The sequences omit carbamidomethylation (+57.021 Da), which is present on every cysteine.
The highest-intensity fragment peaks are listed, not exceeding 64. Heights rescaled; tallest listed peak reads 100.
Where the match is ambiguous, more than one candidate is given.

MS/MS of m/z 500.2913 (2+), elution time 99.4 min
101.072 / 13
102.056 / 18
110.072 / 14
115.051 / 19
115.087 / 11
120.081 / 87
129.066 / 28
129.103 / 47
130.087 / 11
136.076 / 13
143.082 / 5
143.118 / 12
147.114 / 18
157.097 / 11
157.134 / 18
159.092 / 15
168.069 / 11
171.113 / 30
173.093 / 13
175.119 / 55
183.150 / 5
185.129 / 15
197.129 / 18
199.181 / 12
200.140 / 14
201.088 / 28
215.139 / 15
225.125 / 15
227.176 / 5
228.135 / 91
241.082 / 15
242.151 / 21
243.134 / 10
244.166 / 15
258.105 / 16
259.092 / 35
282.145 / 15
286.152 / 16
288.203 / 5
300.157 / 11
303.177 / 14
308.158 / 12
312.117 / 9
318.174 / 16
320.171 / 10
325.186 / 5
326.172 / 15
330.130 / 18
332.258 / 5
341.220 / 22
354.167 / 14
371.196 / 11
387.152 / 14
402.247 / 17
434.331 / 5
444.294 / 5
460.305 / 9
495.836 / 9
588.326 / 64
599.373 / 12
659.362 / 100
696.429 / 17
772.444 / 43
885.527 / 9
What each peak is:
| m/z | ion |
|---|---|
| 175.119 | y1 +R |
| 303.177 | y2 +Q |
| 402.247 | y3 +V |
| 588.326 | y4 +W |
| 659.362 | y5 +A |
| 772.444 | y6 +L |
| 885.527 | y7 +L |
| 115.051 | b1 +[+43.0058]-A |
| 228.135 | b2 +L |
| 341.220 | b3 +L |
| 286.152 | y2-NH3 |
| 200.140 | a2 |
| 101.072 | Q immonium |
| 159.092 | W immonium |
Top hit: [+43.0058]-ALLAWVQR, 0.99
Formula: C46H74N14O11
Monoisotopic mass: 998.5661 Da
Precursor mass error: +1.9 ppm
Matched intensity: 38%
Bond coverage: 7 of 7
Protein: Calmin (CLMN, Q96JQ2)
Protein positions: 192-199
Protein's organism: Homo sapiens
Residues whose order the peaks leave open: none

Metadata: The sample originates from Homo sapiens. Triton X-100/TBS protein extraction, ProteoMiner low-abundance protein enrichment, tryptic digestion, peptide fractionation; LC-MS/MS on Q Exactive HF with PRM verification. Sample details: material: liver tissue; method: LC-MS/MS, Q Exactive HF. The digesting enzyme was trypsin. Fragmented using HCD.